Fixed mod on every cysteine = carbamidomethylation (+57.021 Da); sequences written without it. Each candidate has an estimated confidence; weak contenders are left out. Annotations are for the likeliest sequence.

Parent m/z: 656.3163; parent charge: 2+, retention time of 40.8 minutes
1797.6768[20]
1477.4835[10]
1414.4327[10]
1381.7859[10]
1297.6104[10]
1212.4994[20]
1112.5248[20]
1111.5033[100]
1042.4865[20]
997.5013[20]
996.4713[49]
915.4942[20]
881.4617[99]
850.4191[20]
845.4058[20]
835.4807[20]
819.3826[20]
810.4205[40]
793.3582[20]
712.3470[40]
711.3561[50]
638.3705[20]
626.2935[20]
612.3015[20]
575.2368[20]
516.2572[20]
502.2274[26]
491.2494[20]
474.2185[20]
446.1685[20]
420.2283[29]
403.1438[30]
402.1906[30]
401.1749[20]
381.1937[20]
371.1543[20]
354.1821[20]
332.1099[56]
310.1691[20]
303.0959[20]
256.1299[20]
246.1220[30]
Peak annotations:
  711.3561 y5
  810.4205 y6
  881.4617 y7
  996.4713 y8
  1111.5033 y9
  420.2283 y3-H2O
  332.1099 internal TDD
  446.1685 internal DAVC
Call: VTDDAVCLQYK (99%)
Mods: only the fixed ones
Calculated monoisotopic mass: 1310.6177 Da
Precursor error: +0.3 ppm
Backbone bonds with an ion: 5 of 10
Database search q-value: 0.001
Measured neutral mass: 1310.618 Da
Order not fixed by the main ion series: V1-T2, C7-K11

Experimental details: The sample comes from Oncorhynchus mykiss. Sample details: material: posterior intestinal mucosa; treatment: mock exposure (sterile tryptic soya broth); time: 3 days post exposure; extract: FASP tryptic digest. Digestion enzyme: trypsin. Tandem mass spectra were obtained on TripleTOF 5600.